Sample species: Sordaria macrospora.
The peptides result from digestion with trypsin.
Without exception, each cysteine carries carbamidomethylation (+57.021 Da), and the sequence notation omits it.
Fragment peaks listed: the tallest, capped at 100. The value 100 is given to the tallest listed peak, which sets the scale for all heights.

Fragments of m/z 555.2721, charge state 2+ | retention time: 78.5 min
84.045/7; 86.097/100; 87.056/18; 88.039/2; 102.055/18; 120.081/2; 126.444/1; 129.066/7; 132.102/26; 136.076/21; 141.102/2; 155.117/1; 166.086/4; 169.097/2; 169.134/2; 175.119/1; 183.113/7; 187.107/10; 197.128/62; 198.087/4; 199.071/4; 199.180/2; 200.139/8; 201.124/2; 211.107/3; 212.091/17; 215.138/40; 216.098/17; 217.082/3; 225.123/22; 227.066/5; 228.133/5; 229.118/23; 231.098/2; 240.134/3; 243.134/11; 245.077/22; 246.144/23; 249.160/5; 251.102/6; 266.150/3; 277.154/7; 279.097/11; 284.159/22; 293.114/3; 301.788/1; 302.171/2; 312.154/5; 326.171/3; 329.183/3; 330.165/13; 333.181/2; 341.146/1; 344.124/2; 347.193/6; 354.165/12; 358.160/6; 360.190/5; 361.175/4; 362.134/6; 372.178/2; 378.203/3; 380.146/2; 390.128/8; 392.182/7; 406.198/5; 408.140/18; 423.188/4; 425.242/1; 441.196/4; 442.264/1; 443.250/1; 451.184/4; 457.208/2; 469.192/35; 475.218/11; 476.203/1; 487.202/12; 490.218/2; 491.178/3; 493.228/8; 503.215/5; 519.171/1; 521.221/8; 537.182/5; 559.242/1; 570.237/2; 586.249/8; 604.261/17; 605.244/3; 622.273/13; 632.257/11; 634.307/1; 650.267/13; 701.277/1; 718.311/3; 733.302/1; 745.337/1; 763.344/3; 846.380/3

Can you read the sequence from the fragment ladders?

The uncharged mass of the precursor at m/z 555.2721 (2+) is 1108.530 Da.

Starting from water plus a proton (19.018), the y series reads from the C-terminus:
y1 132.102: +113.084 = L/I
y2 246.144: +114.042 = N
y3 347.193: +101.049 = T
Mass difference, last y ion to MH+: 762.34 = a gap of unknown composition

Reading the b ions from the N-terminus, with a proton (1.007) as the start:
b2 243.134: +242.127 = possibly E + L/I, or K + N (order not shown)
b3 372.178: +129.044 = E
b4 487.202: +115.024 = D
b5 650.267: +163.065 = Y
b6 763.344: +113.077 = L/I
Step from the last b ion to MH+ less water: 328.18 = a gap of unknown composition

Reading, N- to C-terminus: [gap 242.127]EDYLTNL (unresolved stretches are given as masses). L is written for L/I.

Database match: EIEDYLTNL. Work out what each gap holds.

EI accounts for the 242.127 gap (calc. 242.127).
Its calculated mass is 1108.529 Da, and the precursor gives 1108.530.

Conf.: 99%
Peak identities: imm. L/I at 86.10 | a2 at 215.14 | b4-H2O at 469.19 | y1 at 132.10 | y2 at 246.14 | y2-NH3 at 229.12 | b2-H2O at 225.12 | internal ED at 245.08 | imm. Y at 136.08 | internal EDY at 408.14 | imm. N at 87.06 | a1 at 102.06 | internal TN at 216.10 | b5 at 650.27 | a5 at 622.27 | y3-NH3 at 330.17 | b3-H2O at 354.17 | b4 at 487.20 | b2 at 243.13 | internal DY at 279.10 | b5-H2O at 632.26 | internal DYLT at 493.23 | internal EDY-H2O at 390.13 | internal IEDY at 521.22 | imm. E-H2O at 84.05 | internal YL at 277.15 | internal DYL at 392.18 | internal DY-CO at 251.10 | internal IED at 358.16 | y3 at 347.19 | internal ED-H2O at 227.07 | internal YL-CO at 249.16 | y2-H2O at 228.13 | internal YLT-H2O at 360.19 | internal TN-H2O at 198.09 | y3-H2O at 329.18 | b7-H2O at 846.38 | internal ED-CO at 217.08 | b6 at 763.34 | internal YLT at 378.20 | b3 at 372.18 | imm. D at 88.04 | y4-H2O at 442.26 | y4-NH3 at 443.25 | b6-H2O at 745.34